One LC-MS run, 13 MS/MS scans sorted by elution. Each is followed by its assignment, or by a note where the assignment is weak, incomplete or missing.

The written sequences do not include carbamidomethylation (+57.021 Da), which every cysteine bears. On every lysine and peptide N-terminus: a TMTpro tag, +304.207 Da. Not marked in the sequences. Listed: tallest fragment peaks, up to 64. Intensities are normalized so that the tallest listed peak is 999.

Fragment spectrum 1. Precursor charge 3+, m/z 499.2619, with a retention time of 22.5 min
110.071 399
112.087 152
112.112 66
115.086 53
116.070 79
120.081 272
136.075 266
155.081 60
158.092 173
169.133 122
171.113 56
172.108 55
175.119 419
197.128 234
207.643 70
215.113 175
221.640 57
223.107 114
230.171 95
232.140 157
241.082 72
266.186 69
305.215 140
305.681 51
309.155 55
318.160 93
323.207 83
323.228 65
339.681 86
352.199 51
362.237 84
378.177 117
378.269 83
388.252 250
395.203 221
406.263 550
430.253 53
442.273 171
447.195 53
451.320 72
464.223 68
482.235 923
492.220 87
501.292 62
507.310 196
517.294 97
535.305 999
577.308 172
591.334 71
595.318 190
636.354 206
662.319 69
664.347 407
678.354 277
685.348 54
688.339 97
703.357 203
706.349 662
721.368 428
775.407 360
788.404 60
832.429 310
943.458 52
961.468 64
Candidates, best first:
- TEEGPT(-18.01)LSYGR, probability 85%
- TEEGPTLS(-18.01)YGR, probability 5%
The peaks do not settle the modification site.
Modifications: dehydration on T6 | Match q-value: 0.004 | Organism: Homo sapiens
Interpreted peaks (best match):
  112.087 imm R-NH3
  136.075 imm Y
  155.081 internal GP
  158.092 y1-NH3
  169.133 internal T(-18.01)L-CO
  175.119 y1
  197.128 internal T(-18.01)L
  215.113 y2-NH3
  232.140 y2
  305.215 tag ion
  339.681 y6²⁺
  378.177 y3-NH3
  378.269 a1
  395.203 y3
  406.263 b1
  464.223 y4-H2O
  482.235 y4
  507.310 a2
  517.294 b2-H2O
  535.305 b2
  577.308 y5-H2O
  595.318 y5
  636.354 a3
  664.347 b3
  678.354 y6
  703.357 b4-H2O
  721.368 b4
  775.407 y7
  832.429 y8
  943.458 y9-H2O
  961.468 y9

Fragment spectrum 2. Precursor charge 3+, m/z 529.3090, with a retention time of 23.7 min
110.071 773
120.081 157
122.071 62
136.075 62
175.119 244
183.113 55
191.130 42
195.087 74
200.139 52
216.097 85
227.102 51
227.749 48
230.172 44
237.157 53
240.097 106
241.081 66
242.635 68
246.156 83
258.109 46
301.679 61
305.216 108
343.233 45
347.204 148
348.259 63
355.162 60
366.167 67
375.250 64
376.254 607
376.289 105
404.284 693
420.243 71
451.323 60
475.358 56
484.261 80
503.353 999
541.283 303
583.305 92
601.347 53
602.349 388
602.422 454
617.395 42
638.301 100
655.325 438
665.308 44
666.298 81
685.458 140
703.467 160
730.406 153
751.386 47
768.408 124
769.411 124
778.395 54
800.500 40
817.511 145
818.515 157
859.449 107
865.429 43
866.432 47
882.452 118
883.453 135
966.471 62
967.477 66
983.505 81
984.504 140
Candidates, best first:
- VVVTNLNGHTAR via the M+1 peak, probability 99%
Modifications: only the fixed ones | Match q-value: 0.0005 | Organism: Homo sapiens
Interpreted peaks:
  110.071 imm H
  175.119 y1
  195.087 internal GH
  216.097 internal TN
  242.635 y4²⁺
  246.156 y2
  305.216 tag ion
  347.204 y3
  376.289 a1
  404.284 b1
  475.358 a2
  484.261 y4
  503.353 b2
  541.283 y5
  602.422 b3
  638.301 y6-NH3
  655.325 y6
  685.458 b4-H2O
  703.467 b4
  751.386 y7-NH3
  768.408 y7
  769.411 y7+i
  817.511 b5
  818.515 b5+i
  865.429 y8-NH3
  866.432 y8-NH3+i
  882.452 y8
  883.453 y8+i
  966.471 y9-NH3
  967.477 y9-NH3+i
  983.505 y9
  984.504 y9+i

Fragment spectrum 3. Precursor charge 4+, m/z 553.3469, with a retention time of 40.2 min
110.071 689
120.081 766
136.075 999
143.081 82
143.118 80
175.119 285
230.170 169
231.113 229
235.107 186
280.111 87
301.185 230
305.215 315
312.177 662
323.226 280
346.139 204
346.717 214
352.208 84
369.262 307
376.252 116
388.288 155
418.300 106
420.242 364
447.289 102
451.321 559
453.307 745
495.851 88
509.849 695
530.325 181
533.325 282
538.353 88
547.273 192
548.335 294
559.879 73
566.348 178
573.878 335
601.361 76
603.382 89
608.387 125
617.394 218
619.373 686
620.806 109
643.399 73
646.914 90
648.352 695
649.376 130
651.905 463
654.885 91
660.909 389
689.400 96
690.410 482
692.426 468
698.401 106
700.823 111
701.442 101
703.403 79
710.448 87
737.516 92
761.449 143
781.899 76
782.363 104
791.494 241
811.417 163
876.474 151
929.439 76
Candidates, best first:
- KPALQSSVVAT(-18.01)SK, probability 85%
Modifications: dehydration on T11 | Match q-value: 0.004 | Organism: Homo sapiens
Interpreted peaks:
  305.215 tag ion
  346.717 y4²⁺
  369.262 b1²⁺
  451.321 y1
  453.307 b3²⁺
  509.849 b4²⁺
  538.353 y2
  573.878 b5²⁺
  603.382 y3-H2O
  608.387 b6-H2O²⁺
  617.394 b6²⁺
  651.905 b7-H2O²⁺
  660.909 b7²⁺
  692.426 y4
  701.442 b8-H2O²⁺
  710.448 b8²⁺
  737.516 b1
  791.494 y5

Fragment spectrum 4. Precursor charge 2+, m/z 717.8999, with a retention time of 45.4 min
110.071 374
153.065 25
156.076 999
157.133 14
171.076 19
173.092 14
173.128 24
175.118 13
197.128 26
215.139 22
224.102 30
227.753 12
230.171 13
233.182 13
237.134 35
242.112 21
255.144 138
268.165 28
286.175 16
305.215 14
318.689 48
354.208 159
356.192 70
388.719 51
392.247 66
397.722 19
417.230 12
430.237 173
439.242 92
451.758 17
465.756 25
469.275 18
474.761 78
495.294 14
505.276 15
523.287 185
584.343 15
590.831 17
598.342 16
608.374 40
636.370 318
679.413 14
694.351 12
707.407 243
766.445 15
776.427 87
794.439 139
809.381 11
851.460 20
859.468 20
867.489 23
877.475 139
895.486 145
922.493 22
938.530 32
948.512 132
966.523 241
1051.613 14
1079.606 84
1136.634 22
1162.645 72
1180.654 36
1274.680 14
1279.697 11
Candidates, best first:
- SMIASTAITVH, probability 99%
Modifications: only the fixed ones | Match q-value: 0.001 | Organism: Homo sapiens | Termini: one end was not made by the enzyme
Interpreted peaks:
  110.071 imm H
  156.076 y1
  173.092 internal TA
  197.128 internal IT-H2O
  215.139 internal IT
  237.134 y2-H2O
  255.144 y2
  268.165 internal TAI-H2O
  286.175 internal TAI
  305.215 tag ion
  356.192 y3
  392.247 b1
  469.275 y4
  495.294 a2
  505.276 b2-H2O
  523.287 b2
  608.374 a3
  636.370 b3
  679.413 a4
  707.407 b4
  766.445 a5
  776.427 b5-H2O
  794.439 b5
  867.489 a6
  877.475 b6-H2O
  895.486 b6
  938.530 a7
  948.512 b7-H2O
  966.523 b7
  1051.613 a8
  1079.606 b8
  1162.645 b9-H2O
  1180.654 b9

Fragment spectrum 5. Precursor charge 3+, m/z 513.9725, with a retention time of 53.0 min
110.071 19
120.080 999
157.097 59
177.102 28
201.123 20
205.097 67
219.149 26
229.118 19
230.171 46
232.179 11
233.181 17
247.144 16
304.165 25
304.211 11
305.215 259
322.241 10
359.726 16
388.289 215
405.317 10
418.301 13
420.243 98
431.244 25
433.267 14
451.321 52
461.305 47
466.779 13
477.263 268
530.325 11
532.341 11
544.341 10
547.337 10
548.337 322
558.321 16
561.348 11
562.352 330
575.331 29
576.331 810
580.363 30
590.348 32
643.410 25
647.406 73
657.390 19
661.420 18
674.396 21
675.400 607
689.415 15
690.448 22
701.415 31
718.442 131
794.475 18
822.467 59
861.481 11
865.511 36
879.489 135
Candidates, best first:
- DGVVFGVE(-18.01)K, probability 90%
Modifications: dehydration on E8 | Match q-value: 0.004 | Organism: Homo sapiens
Interpreted peaks:
  120.080 imm F
  157.097 internal GV
  177.102 internal FG-CO
  205.097 internal FG
  219.149 internal VF-CO
  247.144 internal VF
  304.165 internal VFG
  305.215 tag ion
  359.726 y4²⁺
  420.243 b1
  451.321 y1
  477.263 b2
  544.341 y2-H2O
  548.337 a3
  558.321 b3-H2O
  562.352 y2
  576.331 b3
  643.410 y3-H2O
  647.406 a4
  657.390 b4-H2O
  661.420 y3
  675.400 b4
  701.415 y4-NH3
  718.442 y4
  794.475 a5
  822.467 b5
  861.481 b6-H2O
  865.511 y5
  879.489 b6

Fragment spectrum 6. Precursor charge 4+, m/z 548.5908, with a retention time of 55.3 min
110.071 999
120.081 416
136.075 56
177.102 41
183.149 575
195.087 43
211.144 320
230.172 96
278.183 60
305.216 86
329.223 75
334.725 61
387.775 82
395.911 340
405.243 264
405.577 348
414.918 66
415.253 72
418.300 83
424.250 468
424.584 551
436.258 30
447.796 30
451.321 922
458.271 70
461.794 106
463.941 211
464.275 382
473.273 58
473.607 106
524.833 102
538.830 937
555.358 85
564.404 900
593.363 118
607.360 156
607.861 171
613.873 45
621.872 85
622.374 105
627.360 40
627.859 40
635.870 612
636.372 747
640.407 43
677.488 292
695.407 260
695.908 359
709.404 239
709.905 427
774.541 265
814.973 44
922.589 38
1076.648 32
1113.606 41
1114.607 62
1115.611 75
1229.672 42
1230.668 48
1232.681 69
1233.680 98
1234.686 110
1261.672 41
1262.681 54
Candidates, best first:
- PVRPPAPGHGFPLIK, probability 99%
Modifications: only the fixed ones | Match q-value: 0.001 | Organism: Homo sapiens
Interpreted peaks:
  110.071 imm H
  120.081 imm F
  183.149 internal PL-CO
  195.087 internal GH
  211.144 internal PL
  305.216 tag ion
  329.223 b3²⁺
  387.775 y4²⁺
  405.243 b9³⁺
  405.577 b9³⁺+i
  424.250 b10³⁺
  424.584 b10³⁺+i
  451.321 y1
  461.794 b6²⁺
  473.273 b11³⁺
  538.830 b8²⁺
  564.404 y2
  607.360 b9²⁺
  607.861 b9²⁺+i
  627.360 b10-NH3²⁺
  627.859 b10-NH3²⁺+i
  635.870 b10²⁺
  636.372 b10²⁺+i
  640.407 b3-NH3
  677.488 y3
  709.404 b11²⁺
  774.541 y4
  922.589 b6
  1076.648 b8

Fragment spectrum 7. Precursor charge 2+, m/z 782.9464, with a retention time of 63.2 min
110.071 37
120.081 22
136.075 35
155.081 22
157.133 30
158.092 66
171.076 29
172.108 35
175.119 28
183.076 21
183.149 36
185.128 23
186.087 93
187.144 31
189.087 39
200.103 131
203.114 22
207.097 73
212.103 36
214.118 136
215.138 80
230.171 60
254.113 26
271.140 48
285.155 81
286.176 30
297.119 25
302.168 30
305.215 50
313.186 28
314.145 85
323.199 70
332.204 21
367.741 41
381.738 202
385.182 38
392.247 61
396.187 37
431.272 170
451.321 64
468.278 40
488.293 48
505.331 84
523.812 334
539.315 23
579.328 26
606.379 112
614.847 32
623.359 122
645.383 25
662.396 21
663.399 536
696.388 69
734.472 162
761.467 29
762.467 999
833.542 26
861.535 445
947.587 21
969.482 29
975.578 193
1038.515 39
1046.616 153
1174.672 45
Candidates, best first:
- SLTGVVNAQALTS, probability 99%
Modifications: only the fixed ones | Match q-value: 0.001 | Organism: Homo sapiens | Termini: one end was not made by the enzyme
Interpreted peaks:
  157.133 internal AL-CO
  158.092 internal NA-CO
  172.108 internal AQ-CO
  185.128 internal AL
  186.087 internal NA
  187.144 internal LT-CO
  189.087 y2-H2O
  200.103 internal AQ
  207.097 y2
  214.118 internal VN
  215.138 internal LT
  271.140 internal AQA
  285.155 internal VNA
  286.176 internal ALT
  302.168 y3-H2O
  305.215 tag ion
  313.186 internal VVN
  314.145 internal NAQ
  385.182 internal NAQA
  392.247 b1
  505.331 b2
  606.379 b3
  645.383 b4-H2O
  663.399 b4
  734.472 a5
  762.467 b5
  833.542 a6
  861.535 b6
  947.587 a7
  975.578 b7
  1046.616 b8
  1174.672 b9

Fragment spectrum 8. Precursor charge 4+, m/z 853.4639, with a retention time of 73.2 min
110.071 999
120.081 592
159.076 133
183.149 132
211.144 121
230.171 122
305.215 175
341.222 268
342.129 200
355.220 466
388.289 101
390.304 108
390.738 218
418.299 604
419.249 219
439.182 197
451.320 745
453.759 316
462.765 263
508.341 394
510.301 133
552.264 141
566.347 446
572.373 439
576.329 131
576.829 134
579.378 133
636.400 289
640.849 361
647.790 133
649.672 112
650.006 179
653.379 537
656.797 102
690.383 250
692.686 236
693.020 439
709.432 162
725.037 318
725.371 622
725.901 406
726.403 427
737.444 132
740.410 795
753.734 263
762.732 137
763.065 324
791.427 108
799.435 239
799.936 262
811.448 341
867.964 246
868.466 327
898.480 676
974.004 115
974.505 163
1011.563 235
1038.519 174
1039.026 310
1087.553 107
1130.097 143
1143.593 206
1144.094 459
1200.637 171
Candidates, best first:
- LPGHAGSINEVAFHPDEPIIISASSDK via the M+1 peak, probability 99%
Modifications: only the fixed ones | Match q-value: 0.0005 | Organism: Homo sapiens
Interpreted peaks:
  110.071 imm H
  120.081 imm F
  159.076 internal SA
  183.149 internal PI-CO
  211.144 internal PI
  305.215 tag ion
  342.129 internal PDE
  355.220 b4²⁺
  390.304 a1
  390.738 b5²⁺
  418.299 b1
  419.249 b6²⁺
  439.182 internal PDEP
  451.320 y1
  453.759 b7-H2O²⁺
  462.765 b7²⁺
  510.301 b8-H2O²⁺
  552.264 internal PDEPI
  566.347 y2
  572.373 b3
  576.329 b9²⁺
  576.829 b9²⁺+i
  640.849 b10²⁺
  649.672 b16³⁺
  650.006 b16³⁺+i
  653.379 y3
  690.383 b11²⁺
  692.686 b17³⁺
  693.020 b17³⁺+i
  709.432 b4
  725.037 b18³⁺
  725.371 b18³⁺+i
  725.901 b12²⁺
  726.403 b12²⁺+i
  740.410 y4
  753.734 y18³⁺
  762.732 b19³⁺
  763.065 b19³⁺+i
  799.435 b13²⁺
  799.936 b13²⁺+i
  811.448 y5
  867.964 b14²⁺
  868.466 b14²⁺+i
  898.480 y6
  974.004 b16²⁺
  974.505 b16²⁺+i
  1011.563 y7
  1038.519 b17²⁺
  1039.026 b17²⁺+i
  1130.097 y18²⁺
  1143.593 b19²⁺
  1144.094 b19²⁺+i

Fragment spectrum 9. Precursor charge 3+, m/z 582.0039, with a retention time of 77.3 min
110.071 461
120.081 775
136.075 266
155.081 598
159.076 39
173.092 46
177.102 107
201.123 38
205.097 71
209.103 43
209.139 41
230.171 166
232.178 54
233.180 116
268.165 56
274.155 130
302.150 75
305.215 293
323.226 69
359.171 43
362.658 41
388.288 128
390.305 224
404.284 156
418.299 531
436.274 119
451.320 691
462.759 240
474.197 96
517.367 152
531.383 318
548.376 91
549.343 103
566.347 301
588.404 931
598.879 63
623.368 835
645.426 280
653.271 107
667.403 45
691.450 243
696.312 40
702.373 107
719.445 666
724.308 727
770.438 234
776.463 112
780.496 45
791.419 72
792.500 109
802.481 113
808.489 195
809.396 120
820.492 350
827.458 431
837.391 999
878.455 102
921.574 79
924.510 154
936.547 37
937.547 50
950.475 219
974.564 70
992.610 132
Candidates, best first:
- ILGMTPGFGDK, probability 99%
Modifications: only the fixed ones | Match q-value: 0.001 | Organism: Homo sapiens | Termini: one end was not made by the enzyme
Interpreted peaks:
  120.081 imm F
  155.081 internal PG
  177.102 internal GF-CO
  205.097 internal GF
  302.150 internal PGF
  305.215 tag ion
  359.171 internal PGFG
  390.305 a1
  418.299 b1
  451.320 y1
  462.759 y6²⁺
  474.197 internal PGFGD
  531.383 b2
  566.347 y2
  588.404 b3
  623.368 y3
  691.450 a4
  719.445 b4
  770.438 y4
  792.500 a5
  802.481 b5-H2O
  820.492 b5
  827.458 y5
  924.510 y6
  974.564 b7

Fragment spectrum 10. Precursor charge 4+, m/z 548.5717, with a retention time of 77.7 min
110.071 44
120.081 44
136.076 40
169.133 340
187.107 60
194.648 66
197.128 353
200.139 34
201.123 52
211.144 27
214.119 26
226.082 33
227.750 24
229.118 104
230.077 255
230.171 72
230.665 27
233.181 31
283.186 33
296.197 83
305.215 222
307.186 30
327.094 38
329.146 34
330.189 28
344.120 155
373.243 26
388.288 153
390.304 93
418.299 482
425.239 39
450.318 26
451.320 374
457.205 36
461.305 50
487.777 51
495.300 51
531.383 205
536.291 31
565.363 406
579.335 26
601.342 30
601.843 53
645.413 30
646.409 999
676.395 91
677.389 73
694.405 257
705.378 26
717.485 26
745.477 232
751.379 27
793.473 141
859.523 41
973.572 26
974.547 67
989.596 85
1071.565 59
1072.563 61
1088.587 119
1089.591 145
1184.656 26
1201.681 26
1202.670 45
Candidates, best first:
- ILDVNDNIPVVENK via the M+1 peak, probability 99%
Modifications: only the fixed ones | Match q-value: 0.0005 | Organism: Homo sapiens
Interpreted peaks:
  169.133 internal PV-CO
  197.128 internal PV
  201.123 internal LD-CO
  211.144 internal IP
  214.119 internal VN
  229.118 internal LD
  230.077 internal ND
  283.186 y2²⁺
  296.197 internal PVV
  305.215 tag ion
  329.146 internal DVN
  344.120 internal NDN
  390.304 a1
  418.299 b1
  425.239 internal PVVE
  451.320 y1
  457.205 internal NDNI
  495.300 y6²⁺
  531.383 b2
  565.363 y2
  646.409 b3
  676.395 y3-H2O
  694.405 y3
  717.485 a4
  745.477 b4
  793.473 y4
  859.523 b5
  974.547 b6
  989.596 y6
  1071.565 b7-NH3
  1072.563 b7-NH3+i
  1088.587 b7
  1089.591 b7+i
  1184.656 b8-NH3
  1201.681 b8

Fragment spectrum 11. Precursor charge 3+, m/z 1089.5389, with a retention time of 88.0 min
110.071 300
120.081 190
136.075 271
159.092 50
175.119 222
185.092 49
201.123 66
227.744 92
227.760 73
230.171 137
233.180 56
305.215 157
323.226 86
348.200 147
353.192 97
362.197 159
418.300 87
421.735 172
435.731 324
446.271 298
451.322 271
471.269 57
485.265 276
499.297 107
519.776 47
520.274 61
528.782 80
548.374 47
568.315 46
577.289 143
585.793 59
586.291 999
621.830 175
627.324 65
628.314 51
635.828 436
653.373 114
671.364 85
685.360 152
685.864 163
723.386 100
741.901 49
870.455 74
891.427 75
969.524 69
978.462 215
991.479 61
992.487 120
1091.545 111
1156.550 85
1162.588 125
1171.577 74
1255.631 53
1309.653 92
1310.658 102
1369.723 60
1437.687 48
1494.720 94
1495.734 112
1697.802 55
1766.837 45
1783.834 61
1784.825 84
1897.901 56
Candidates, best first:
- GHSHFVSDVVISSDGQ(+0.98)FALSGSWDGTLR, probability 80%
- GHSHFVSDVVISSDGQFALSGSWDGTLR via the M+1 peak, probability 10%
The extra dalton could be deamidation or an isotope peak.
Organism: Homo sapiens
Interpreted peaks (best match):
  110.071 imm H
  120.081 imm F
  159.092 imm W
  175.119 y1
  201.123 internal IS
  305.215 tag ion
  353.192 b4-H2O²⁺
  362.197 b4²⁺
  435.731 b5²⁺
  446.271 y4
  485.265 b6²⁺
  499.297 b2
  519.776 b7-H2O²⁺
  520.274 b7-H2O²⁺+i
  528.782 b7²⁺
  568.315 b3-H2O
  577.289 b8-H2O²⁺
  586.291 b8²⁺
  635.828 b9²⁺
  685.360 b10²⁺
  685.864 b10²⁺+i
  723.386 b4
  741.901 b11²⁺
  870.455 b5
  891.427 y8
  969.524 b6
  978.462 y9
  1091.545 y10
  1162.588 y11
  1171.577 b8
  1309.653 y12
  1310.658 y12+i
  1369.723 b10
  1495.734 y14
  1697.802 y16
  1784.825 y17
  1897.901 y18

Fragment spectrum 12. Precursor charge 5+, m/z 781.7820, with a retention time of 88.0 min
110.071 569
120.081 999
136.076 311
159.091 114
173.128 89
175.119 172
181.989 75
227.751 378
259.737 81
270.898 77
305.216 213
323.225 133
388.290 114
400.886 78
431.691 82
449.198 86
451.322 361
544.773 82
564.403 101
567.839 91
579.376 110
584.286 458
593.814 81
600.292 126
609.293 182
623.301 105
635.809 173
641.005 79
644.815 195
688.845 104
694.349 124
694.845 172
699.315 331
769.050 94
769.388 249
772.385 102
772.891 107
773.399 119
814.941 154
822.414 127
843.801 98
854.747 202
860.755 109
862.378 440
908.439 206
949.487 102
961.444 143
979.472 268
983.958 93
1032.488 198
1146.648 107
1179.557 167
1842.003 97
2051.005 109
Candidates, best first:
- VEMEDAHTAVVGIPHGLEDWSFFAVYDGHAGSR via the M+1 peak, probability 90%
Modifications: only the fixed ones | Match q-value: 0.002 | Organism: Homo sapiens
Interpreted peaks:
  110.071 imm H
  120.081 imm F
  136.076 imm Y
  159.091 imm W
  175.119 y1
  305.216 tag ion
  431.691 y8²⁺
  584.286 y6
  600.292 b8-H2O²⁺
  609.293 b8²⁺
  635.809 b9-H2O²⁺
  644.815 b9²⁺
  694.349 b10²⁺
  694.845 b10²⁺+i
  699.315 y7
  769.050 b19³⁺
  769.388 b19³⁺+i
  772.385 b12²⁺
  772.891 b12²⁺+i
  773.399 b12²⁺+2i
  862.378 y8
  908.439 b5
  961.444 y9
  979.472 b6
  1032.488 y10
  1179.557 y11

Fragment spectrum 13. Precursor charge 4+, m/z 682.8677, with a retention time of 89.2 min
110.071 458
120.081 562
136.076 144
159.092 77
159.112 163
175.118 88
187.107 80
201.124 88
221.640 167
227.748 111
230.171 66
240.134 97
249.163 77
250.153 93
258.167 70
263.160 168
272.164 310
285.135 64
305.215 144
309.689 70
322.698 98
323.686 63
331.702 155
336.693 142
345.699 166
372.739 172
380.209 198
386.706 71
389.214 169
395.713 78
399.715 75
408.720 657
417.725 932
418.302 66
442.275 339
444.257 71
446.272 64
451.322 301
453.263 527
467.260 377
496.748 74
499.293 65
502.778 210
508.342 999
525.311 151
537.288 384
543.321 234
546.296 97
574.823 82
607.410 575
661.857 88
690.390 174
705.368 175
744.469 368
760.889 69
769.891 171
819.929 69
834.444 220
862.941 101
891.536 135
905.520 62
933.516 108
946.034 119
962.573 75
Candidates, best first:
- HTFSGVASVESSSGEAFHVGK, probability 90%
Modifications: only the fixed ones | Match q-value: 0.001 | Organism: Bos taurus
Interpreted peaks:
  110.071 imm H
  120.081 imm F
  159.112 internal SV-CO
  187.107 internal SV
  221.640 b1²⁺
  263.160 b2-H2O²⁺
  272.164 b2²⁺
  285.135 internal FH
  305.215 tag ion
  336.693 b3-H2O²⁺
  345.699 b3²⁺
  372.739 y4²⁺
  380.209 b4-H2O²⁺
  389.214 b4²⁺
  408.720 b5-H2O²⁺
  417.725 b5²⁺
  442.275 b1
  446.272 y5²⁺
  451.322 y1
  467.260 b6²⁺
  502.778 b7²⁺
  508.342 y2
  525.311 b2-H2O
  537.288 b8-H2O²⁺
  543.321 b2
  546.296 b8²⁺
  574.823 y8²⁺
  607.410 y3
  661.857 y10²⁺
  690.390 b3
  705.368 y11²⁺
  744.469 y4
  760.889 y12-H2O²⁺
  769.891 y12²⁺
  834.444 b5
  862.941 y14²⁺
  891.536 y5
  905.520 a6
  933.516 b6
  962.573 y6

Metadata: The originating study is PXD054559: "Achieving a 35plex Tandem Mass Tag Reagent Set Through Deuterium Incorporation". Sample from Homo sapiens. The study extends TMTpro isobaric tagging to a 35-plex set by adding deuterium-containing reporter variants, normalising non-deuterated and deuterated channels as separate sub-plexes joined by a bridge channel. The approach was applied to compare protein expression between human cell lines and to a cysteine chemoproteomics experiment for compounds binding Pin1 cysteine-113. Sample details: material: cells. Cleavage enzyme: trypsin. Tandem mass spectra were obtained by HCD.